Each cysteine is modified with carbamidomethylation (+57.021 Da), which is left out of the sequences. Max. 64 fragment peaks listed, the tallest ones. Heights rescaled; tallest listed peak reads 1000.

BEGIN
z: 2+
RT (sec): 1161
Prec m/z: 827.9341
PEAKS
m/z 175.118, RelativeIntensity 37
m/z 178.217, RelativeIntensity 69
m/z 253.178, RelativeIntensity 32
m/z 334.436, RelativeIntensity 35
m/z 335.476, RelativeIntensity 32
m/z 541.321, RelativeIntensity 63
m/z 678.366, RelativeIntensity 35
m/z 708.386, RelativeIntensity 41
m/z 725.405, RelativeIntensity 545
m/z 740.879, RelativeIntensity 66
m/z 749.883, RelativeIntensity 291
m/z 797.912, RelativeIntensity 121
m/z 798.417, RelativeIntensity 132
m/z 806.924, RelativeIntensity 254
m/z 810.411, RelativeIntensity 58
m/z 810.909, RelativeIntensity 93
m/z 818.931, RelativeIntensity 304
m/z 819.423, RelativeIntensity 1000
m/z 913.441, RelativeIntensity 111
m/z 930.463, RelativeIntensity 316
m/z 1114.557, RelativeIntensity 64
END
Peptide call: RRVEHHDHAVVSGR 90%
Modifications: none; Chemical formula: C68H111N29O20; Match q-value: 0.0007; Protein's organism: Homo sapiens; Order not fixed by the main ion series: R2-E4, H5-D7, H8-G13
Peak labels: y1 = 175.118 | y7 = 725.405 | y10 = 1114.557 | y13^2+ = 749.883 | b4 = 541.321 | b7 = 930.463 | b13^2+ = 740.879 | b6-NH3 = 798.417 | b7-NH3 = 913.441 | parent-H2O^2+ = 818.931 | parent-NH3^2+ = 819.423

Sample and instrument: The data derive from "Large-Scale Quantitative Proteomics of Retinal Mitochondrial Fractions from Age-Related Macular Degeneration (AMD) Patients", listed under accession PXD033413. The sample comes from Homo sapiens. Experimental condition: material: retinal pigment epithelium, organelle-enriched fraction; clinical group: no AMD (Minnesota Grading System stage 1). For digestion, trypsin was used. Measured on Orbitrap Fusion Lumos.